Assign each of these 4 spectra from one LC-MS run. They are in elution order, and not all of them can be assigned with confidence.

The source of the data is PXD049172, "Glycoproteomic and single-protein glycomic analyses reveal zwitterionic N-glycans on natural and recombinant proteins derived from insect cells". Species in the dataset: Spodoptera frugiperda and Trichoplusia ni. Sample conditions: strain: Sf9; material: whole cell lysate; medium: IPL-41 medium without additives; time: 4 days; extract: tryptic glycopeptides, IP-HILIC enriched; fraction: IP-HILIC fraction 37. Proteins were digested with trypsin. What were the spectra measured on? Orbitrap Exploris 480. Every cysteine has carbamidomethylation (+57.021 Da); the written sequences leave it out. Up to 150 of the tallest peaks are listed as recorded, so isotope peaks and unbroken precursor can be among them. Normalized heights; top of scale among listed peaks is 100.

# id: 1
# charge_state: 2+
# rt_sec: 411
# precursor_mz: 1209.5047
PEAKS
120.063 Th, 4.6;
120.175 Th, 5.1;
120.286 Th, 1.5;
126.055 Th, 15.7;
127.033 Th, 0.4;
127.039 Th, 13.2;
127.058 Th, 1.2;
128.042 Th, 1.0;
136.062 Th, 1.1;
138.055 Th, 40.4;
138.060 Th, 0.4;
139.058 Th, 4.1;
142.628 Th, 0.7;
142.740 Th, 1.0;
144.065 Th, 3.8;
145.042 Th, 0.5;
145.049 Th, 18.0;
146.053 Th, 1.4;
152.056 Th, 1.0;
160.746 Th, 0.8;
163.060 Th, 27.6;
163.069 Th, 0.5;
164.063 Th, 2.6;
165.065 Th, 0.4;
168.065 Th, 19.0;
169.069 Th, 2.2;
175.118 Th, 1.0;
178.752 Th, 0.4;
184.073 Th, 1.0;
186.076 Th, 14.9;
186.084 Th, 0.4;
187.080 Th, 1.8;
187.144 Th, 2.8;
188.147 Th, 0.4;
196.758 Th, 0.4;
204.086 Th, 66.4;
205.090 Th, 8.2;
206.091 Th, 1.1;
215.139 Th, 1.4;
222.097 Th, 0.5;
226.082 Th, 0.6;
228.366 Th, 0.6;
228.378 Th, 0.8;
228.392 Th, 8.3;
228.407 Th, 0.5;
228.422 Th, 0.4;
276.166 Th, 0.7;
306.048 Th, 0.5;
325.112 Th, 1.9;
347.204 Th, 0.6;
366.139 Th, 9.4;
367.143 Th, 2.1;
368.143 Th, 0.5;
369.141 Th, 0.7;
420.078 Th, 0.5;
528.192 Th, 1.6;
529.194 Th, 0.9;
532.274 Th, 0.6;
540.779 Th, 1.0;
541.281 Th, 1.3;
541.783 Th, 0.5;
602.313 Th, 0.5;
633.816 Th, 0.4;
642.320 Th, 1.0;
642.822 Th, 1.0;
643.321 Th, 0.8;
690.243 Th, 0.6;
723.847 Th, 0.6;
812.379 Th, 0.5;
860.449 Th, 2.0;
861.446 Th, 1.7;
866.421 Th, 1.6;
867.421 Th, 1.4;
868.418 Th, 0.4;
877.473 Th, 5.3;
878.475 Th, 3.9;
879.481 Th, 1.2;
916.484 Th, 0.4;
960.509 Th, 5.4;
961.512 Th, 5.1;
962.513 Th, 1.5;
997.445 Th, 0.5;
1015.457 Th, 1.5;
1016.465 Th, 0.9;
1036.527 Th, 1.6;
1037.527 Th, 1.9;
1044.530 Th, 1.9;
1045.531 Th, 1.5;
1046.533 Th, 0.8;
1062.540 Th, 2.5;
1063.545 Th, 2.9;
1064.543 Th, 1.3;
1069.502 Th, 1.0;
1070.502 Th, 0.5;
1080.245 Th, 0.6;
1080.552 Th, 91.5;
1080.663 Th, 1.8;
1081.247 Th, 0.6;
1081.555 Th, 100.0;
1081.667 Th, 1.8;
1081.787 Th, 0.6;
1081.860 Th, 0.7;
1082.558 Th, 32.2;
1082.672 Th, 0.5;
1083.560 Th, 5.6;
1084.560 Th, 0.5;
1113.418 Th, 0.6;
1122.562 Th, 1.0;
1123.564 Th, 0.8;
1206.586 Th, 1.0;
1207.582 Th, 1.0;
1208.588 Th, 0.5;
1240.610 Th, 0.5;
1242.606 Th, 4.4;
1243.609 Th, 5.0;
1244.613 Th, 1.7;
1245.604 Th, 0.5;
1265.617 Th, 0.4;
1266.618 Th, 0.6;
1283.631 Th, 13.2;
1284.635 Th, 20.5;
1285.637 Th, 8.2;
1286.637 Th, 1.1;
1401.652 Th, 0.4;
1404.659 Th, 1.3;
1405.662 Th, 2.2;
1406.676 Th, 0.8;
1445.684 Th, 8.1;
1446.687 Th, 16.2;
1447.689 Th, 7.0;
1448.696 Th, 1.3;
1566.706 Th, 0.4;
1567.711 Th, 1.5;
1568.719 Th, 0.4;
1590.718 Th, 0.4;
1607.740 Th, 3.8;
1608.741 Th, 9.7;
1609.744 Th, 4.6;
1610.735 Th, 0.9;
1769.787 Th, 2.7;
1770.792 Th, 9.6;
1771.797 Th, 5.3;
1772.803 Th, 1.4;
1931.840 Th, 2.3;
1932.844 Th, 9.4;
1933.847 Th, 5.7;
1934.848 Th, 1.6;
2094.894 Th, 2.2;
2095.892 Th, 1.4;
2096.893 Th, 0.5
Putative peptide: unknown

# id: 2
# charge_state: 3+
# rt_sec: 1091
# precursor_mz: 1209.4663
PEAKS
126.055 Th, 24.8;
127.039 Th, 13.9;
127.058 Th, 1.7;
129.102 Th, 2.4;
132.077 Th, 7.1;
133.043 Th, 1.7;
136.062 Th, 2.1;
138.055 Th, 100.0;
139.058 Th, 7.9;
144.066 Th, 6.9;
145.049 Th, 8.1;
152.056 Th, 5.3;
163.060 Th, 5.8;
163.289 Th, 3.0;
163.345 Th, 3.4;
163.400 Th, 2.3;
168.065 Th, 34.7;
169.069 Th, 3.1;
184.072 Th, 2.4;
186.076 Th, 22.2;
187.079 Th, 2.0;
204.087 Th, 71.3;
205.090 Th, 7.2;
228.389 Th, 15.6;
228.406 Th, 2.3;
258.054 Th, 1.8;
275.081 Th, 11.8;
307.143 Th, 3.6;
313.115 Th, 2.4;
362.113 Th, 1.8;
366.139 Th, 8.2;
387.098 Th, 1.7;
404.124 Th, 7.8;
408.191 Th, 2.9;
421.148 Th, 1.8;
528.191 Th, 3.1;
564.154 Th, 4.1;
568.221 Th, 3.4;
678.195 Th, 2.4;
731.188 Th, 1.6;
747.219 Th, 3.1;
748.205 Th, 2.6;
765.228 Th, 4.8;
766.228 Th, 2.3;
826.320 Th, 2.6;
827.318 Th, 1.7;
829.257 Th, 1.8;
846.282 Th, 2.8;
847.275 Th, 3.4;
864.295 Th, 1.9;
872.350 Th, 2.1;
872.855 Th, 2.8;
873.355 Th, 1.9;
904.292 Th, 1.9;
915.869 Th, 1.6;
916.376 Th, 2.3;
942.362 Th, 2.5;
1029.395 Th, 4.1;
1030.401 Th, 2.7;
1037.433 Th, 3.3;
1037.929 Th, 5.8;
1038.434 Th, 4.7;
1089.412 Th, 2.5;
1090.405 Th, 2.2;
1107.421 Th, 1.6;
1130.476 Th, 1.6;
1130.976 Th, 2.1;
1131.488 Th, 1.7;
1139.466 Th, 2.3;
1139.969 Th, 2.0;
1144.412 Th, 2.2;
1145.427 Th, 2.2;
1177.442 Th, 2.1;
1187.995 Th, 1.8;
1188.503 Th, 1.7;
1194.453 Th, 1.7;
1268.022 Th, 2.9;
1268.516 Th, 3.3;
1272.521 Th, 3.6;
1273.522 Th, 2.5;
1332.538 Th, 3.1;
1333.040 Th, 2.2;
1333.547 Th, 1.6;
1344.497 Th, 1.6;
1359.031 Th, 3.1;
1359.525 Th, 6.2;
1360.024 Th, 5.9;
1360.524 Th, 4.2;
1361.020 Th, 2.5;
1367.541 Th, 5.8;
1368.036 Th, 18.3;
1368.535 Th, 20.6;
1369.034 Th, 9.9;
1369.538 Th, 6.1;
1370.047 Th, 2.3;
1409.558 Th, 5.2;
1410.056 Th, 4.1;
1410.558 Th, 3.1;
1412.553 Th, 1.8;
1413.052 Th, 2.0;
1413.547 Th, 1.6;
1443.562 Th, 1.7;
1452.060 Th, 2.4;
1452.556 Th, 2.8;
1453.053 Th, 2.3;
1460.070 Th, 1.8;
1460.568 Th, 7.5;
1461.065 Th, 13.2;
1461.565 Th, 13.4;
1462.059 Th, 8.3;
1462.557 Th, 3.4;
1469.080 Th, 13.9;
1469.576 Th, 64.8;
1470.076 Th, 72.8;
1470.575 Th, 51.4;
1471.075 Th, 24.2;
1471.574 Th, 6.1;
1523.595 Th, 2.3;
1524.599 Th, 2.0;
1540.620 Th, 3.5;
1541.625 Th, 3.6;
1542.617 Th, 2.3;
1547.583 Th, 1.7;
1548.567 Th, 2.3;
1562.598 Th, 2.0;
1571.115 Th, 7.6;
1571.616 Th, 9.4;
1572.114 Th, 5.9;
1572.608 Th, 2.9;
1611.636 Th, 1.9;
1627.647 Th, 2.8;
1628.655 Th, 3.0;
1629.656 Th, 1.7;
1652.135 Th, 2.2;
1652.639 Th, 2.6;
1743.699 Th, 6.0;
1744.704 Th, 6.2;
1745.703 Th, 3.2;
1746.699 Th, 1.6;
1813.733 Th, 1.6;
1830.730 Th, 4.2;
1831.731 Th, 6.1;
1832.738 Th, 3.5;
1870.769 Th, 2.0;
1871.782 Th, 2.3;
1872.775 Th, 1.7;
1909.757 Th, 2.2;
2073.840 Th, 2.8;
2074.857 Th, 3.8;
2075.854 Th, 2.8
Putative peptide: NCECNSVGSVSPVCDKDSGN(HexNAc2Hex3)CTCK
Estimated probability: 90%
Alternatives: none found
Fragment matches: 138.055 (oxonium HexNAc fragment), 204.087 (oxonium HexNAc), 168.065 (oxonium HexNAc-2H2O), 186.076 (oxonium HexNAc-H2O), 1368.535 (Y0++ M+2), 1368.036 (Y0++ M+1), 1469.080 (Y1++), 275.081 (b2), 1369.034 (Y0++ M+3), 366.139 (oxonium HexHexNAc), 139.058 (oxonium HexNAc fragment M+1), 404.124 (b3), 205.090 (oxonium HexNAc M+1), 144.066 (oxonium HexNAc fragment), 1367.541 (Y0++), 765.228 (b6), 564.154 (b4), 1541.625 (y13 M+1), 307.143 (y2), 1540.620 (y13), 568.221 (y4), 847.275 (b7-NH3), 169.069 (oxonium HexNAc-2H2O M+1), 747.219 (b6-H2O), 528.191 (oxonium Hex2HexNAc), 1628.655 (y14 M+1), 408.191 (y3), 846.282 (b7-H2O), 1627.647 (y14), 826.320 (y7), 748.205 (b6-NH3), 1089.412 (b10-H2O), 129.102 (y1-H2O), 678.195 (b5), 1542.617 (y13 M+2), 1871.782 (y17 M+1), 1523.595 (y13-NH3), 766.228 (b6 M+1), 187.079 (oxonium HexNAc-H2O M+1), 1870.769 (y17), 1524.599 (y13-NH3 M+1), 864.295 (b7), 904.292 (b8-NH3), 258.054 (b2-NH3), 362.113 (internal-CNS), 1629.656 (y14 M+2), 133.043 (immonium C(cam)), 1194.453 (b11), 1872.775 (y17 M+2), 827.318 (y7 M+1), 387.098 (b3-NH3), 1344.497 (y11), 1107.421 (b10)

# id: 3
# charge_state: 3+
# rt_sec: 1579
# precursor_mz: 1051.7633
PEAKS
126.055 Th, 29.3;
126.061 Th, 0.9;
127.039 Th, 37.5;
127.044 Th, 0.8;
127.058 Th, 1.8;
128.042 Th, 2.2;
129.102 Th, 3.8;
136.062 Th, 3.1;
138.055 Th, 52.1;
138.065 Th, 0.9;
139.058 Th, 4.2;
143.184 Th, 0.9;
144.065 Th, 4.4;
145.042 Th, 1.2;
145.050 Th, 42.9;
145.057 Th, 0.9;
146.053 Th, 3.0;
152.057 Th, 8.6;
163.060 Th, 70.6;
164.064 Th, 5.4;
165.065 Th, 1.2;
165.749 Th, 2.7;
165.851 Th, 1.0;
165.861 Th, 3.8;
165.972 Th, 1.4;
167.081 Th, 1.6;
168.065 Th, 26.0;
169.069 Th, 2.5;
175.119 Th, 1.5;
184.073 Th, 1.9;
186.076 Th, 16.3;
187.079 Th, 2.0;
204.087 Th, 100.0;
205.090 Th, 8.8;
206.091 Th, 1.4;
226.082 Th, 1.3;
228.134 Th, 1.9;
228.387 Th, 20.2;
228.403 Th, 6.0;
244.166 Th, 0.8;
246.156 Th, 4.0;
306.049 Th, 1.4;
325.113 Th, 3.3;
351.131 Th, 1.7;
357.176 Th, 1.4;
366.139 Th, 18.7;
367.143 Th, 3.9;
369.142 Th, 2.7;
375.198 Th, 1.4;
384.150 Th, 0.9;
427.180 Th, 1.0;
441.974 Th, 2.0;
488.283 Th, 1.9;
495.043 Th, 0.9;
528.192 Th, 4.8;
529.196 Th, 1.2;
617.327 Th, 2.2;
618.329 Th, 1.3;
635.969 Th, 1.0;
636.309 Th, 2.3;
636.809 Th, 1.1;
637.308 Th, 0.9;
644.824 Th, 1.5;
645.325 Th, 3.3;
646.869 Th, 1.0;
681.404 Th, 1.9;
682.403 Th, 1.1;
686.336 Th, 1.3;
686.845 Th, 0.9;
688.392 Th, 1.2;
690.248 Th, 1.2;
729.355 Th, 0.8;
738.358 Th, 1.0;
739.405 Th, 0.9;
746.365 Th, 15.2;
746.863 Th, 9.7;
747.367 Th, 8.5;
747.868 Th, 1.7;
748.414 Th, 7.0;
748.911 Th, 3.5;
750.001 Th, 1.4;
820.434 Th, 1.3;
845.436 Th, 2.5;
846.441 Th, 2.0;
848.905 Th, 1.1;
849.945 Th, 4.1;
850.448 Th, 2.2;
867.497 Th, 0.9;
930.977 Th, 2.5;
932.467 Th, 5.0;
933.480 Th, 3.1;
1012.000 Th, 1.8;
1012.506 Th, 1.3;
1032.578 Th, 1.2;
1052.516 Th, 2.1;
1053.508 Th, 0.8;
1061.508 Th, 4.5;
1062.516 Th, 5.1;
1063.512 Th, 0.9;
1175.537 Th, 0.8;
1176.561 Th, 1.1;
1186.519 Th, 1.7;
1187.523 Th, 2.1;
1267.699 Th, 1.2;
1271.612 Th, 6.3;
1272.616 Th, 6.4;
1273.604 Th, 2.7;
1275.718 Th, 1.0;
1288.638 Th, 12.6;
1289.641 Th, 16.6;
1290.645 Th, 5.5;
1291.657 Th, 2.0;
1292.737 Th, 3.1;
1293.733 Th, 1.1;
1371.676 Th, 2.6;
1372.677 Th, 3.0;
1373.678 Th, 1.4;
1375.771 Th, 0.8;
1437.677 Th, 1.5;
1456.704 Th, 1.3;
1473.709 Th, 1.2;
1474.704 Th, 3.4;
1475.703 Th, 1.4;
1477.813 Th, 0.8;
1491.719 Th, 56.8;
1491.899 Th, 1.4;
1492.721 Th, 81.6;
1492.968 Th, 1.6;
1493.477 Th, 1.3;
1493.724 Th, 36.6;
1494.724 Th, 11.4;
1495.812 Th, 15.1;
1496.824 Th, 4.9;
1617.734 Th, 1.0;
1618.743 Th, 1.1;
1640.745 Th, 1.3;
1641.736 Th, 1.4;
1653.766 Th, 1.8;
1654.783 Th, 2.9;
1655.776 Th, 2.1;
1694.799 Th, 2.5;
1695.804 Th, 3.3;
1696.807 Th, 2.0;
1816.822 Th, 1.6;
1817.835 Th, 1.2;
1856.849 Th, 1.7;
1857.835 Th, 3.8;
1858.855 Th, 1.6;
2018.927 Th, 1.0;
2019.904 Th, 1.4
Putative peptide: IN(HexNAc2Hex9)ESVEELEAR
Estimated probability: 90%
Alternatives: none found
Fragment matches: 204.087 (oxonium HexNAc), 1492.721 (Y1 M+1), 1491.719 (Y1), 138.055 (oxonium HexNAc fragment), 1493.724 (Y1 M+2), 168.065 (oxonium HexNAc-2H2O), 366.139 (oxonium HexHexNAc), 1289.641 (Y0 M+1), 186.076 (oxonium HexNAc-H2O), 746.365 (y6), 1288.638 (Y0), 1494.724 (Y1 M+3), 205.090 (oxonium HexNAc M+1), 747.367 (y6 M+1), 1290.645 (Y0 M+2), 1062.516 (y9 M+1), 932.467 (y8), 528.192 (oxonium Hex2HexNAc), 1061.508 (y9), 144.065 (oxonium HexNAc fragment), 139.058 (oxonium HexNAc fragment M+1), 246.156 (y2), 367.143 (oxonium HexHexNAc M+1), 1695.804 (Y2 M+1), 845.436 (y7), 1694.799 (Y2), 169.069 (oxonium HexNAc-2H2O M+1), 617.327 (y5), 846.441 (y7 M+1), 1291.657 (Y0 M+3), 1696.807 (Y2 M+2), 187.079 (oxonium HexNAc-H2O M+1), 488.283 (y4), 228.134 (b2), 1856.849 (Y3), 644.824 (Y0++), 175.119 (y1), 357.176 (b3), 206.091 (oxonium HexNAc M+2), 375.198 (y3), 618.329 (y5 M+1), 529.196 (oxonium Hex2HexNAc M+1), 1063.512 (y9 M+2)

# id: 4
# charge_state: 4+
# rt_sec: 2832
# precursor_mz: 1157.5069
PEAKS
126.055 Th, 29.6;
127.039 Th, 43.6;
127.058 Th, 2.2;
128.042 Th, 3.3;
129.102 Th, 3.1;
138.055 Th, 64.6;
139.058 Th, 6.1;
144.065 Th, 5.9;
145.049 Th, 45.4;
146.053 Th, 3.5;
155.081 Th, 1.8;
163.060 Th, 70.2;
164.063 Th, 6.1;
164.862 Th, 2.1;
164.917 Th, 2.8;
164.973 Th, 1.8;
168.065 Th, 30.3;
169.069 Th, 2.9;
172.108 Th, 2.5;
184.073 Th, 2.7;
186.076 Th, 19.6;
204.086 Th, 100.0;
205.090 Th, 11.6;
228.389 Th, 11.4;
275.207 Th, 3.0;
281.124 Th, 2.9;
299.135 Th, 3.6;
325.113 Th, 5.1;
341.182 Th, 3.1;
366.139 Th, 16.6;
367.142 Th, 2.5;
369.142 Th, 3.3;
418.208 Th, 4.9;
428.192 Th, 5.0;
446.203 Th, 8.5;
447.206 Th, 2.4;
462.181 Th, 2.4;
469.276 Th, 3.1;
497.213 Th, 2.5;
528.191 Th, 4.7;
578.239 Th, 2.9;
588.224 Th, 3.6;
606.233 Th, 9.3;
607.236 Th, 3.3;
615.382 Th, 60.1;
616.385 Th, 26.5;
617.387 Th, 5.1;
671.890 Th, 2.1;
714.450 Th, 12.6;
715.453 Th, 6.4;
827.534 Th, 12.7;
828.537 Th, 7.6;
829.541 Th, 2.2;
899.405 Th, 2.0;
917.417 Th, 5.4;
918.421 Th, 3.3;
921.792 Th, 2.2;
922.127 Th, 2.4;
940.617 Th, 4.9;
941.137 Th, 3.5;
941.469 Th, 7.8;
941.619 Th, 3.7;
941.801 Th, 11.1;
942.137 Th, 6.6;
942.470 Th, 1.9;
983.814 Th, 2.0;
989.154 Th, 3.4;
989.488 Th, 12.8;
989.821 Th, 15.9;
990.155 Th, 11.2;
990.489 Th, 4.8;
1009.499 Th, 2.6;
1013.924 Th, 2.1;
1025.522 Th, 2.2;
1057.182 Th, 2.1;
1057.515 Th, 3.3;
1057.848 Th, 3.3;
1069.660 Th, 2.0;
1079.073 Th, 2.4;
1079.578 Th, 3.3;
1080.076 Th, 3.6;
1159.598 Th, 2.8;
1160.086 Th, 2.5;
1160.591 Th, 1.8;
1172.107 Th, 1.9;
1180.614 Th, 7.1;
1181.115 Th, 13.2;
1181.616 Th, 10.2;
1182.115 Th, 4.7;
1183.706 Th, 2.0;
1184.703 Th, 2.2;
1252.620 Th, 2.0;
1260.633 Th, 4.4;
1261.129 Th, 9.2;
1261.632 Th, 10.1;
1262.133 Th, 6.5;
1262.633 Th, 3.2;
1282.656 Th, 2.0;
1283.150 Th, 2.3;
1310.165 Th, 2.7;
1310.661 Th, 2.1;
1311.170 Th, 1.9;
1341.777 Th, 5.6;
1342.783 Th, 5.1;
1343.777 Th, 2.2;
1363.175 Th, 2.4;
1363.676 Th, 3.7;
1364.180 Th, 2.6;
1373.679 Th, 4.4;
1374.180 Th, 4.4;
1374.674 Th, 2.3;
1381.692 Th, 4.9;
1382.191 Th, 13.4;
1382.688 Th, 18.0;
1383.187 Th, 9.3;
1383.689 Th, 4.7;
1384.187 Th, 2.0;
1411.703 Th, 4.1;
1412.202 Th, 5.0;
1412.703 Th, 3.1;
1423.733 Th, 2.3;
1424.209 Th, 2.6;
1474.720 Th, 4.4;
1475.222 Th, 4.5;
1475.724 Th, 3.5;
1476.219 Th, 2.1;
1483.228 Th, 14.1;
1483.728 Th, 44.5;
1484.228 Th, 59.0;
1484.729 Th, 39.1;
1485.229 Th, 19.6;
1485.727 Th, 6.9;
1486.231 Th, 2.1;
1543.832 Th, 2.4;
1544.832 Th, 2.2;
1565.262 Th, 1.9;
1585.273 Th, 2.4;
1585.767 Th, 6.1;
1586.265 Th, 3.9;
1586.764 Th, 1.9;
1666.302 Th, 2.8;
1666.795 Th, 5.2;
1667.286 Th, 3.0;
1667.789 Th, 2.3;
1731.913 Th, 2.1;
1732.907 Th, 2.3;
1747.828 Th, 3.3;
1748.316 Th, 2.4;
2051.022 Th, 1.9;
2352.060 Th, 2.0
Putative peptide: SGPGFCPTIN(HexNAc2Hex9)STSDGTNEILVPSGVKK
Estimated probability: 90%
Alternatives: none found
Fragment matches: 204.086 (oxonium HexNAc), 138.055 (oxonium HexNAc fragment), 615.382 (y6), 1484.228 (Y1++ M+2), 1483.728 (Y1++ M+1), 1484.729 (Y1++ M+3), 168.065 (oxonium HexNAc-2H2O), 616.385 (y6 M+1), 186.076 (oxonium HexNAc-H2O), 1382.688 (Y0++ M+2), 366.139 (oxonium HexHexNAc), 1483.228 (Y1++), 1382.191 (Y0++ M+1), 827.534 (y8), 714.450 (y7), 205.090 (oxonium HexNAc M+1), 1261.632 (y24++ M+1), 1383.187 (Y0++ M+3), 606.233 (b6), 1261.129 (y24++), 446.203 (b5), 828.537 (y8 M+1), 1262.133 (y24++ M+2), 715.453 (y7 M+1), 139.058 (oxonium HexNAc fragment M+1), 144.065 (oxonium HexNAc fragment), 1341.777 (y13), 917.417 (b9), 617.387 (y6 M+2), 1342.783 (y13 M+1), 428.192 (b5-H2O), 940.617 (y9), 1381.692 (Y0++), 418.208 (a5), 528.191 (oxonium Hex2HexNAc), 941.619 (y9 M+1), 1080.076 (y21++ M+2), 588.224 (b6-H2O), 299.135 (b4), 989.154 (Y1+++), 607.236 (b6 M+1), 918.421 (b9 M+1), 1079.578 (y21++ M+1), 1262.633 (y24++ M+3), 129.102 (y1-H2O), 469.276 (internal-PSGVK), 341.182 (internal-VPSG), 275.207 (y2), 578.239 (a6), 169.069 (oxonium HexNAc-2H2O M+1), 281.124 (b4-H2O), 367.142 (oxonium HexHexNAc M+1), 1543.832 (y15), 1079.073 (y21++), 462.181 (internal-PGFC), 447.206 (b5 M+1), 1732.907 (y17 M+1), 1184.703 (y11 M+1), 829.541 (y8 M+2), 1544.832 (y15 M+1), 1343.777 (y13 M+2), 1731.913 (y17), 1183.706 (y11), 1069.660 (y10), 899.405 (b9-H2O), 155.081 (internal-GP)